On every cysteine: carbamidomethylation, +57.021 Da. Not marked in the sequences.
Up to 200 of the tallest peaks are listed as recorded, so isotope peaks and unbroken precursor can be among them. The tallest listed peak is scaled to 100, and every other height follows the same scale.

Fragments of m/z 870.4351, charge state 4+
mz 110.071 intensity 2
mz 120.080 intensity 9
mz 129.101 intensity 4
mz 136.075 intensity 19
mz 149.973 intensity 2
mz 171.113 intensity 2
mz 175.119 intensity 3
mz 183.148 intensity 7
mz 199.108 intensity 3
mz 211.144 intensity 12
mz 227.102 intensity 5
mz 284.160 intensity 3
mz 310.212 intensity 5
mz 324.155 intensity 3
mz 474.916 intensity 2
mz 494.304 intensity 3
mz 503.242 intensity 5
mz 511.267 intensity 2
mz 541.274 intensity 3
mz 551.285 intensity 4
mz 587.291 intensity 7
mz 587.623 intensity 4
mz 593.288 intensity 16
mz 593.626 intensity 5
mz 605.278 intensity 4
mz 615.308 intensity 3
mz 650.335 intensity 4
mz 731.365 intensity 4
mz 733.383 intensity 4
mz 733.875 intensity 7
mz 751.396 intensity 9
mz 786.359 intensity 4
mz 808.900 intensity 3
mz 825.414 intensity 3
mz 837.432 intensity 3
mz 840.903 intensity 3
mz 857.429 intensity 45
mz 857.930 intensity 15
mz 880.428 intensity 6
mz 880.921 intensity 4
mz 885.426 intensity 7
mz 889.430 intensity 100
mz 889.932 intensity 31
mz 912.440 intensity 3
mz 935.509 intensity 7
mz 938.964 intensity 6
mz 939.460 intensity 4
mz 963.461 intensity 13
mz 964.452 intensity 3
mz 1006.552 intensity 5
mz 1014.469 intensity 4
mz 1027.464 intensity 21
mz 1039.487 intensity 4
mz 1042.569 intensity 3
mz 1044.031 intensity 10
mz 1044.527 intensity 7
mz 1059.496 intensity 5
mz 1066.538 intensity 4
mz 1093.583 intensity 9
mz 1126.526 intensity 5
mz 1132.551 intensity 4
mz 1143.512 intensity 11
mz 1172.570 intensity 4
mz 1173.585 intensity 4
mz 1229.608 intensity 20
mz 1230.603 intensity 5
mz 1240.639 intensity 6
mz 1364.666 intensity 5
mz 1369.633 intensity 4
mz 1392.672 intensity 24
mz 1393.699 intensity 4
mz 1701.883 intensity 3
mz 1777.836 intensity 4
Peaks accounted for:
| m/z | ion |
|---|---|
| 175.119 | y1 +R |
| 605.278 | y5 |
| 1027.464 | y9 |
| 1126.526 | y10 +V |
| 840.903 | y15++ |
| 1777.836 | y16 +P |
| 889.430 | y16++ |
| 593.288 | y16+++ |
| 938.964 | y17++ +V |
| 1044.031 | y19++ +PL |
| 511.267 | b4 |
| 825.414 | b7 +GWA |
| 912.440 | b8 +S |
| 1059.496 | b9 +F |
| 1172.570 | b10 +L |
| 1229.608 | b11 +G |
| 615.308 | b11++ |
| 1392.672 | b12 +Y |
| 1701.883 | b15 +PLV |
| 541.274 | y5-CH4SO |
| 963.461 | y9-CH4SO |
| 808.900 | y15-CH4SO++ |
| 857.429 | y16-CH4SO++ |
| 880.428 | y16-H2O++ |
| 171.113 | internal-IG |
| 183.148 | internal-PL-CO |
| 199.108 | internal-TP |
| 211.144 | internal-PL |
| 227.102 | internal-PE |
| 284.160 | internal-VPS |
| 310.212 | internal-PLV |
| 324.155 | internal-PPE |
| 551.285 | internal-PPEVQ |
| 110.071 | imm(H) |
| 120.080 | imm(F) |
| 136.075 | imm(Y) |
| 593.626 | y16+++ 13C |
| 857.930 | y16-CH4SO++ 13C |
| 889.932 | y16++ 13C |
| 939.460 | y17++ 13C |
| 1044.527 | y19++ 13C |
| 1230.603 | b11 13C |
Peptide: YPHIGWASFLGYPLVPPEVQTVPSHTPEGM[Oxidation]R
ID confidence: 0.90
Molecular formula: C162H236N40O44S; Monoisotopic mass: 3477.7180 Da; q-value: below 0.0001; Protein match: Lipase (TGME49_262400, S8F4M1); Observed mass: 3477.711 Da; Order not fixed by the main ion series: Y1-I4, G5-A7, P13-L14, P17-T21, P23-T26, P27-M30

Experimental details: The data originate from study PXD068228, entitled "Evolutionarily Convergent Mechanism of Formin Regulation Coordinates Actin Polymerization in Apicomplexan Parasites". This one is from Toxoplasma gondii ME49. Sample conditions: strain: ME49; extract: in-gel tryptic digest. Cleaved with trypsin. The measurements were made on Orbitrap Eclipse.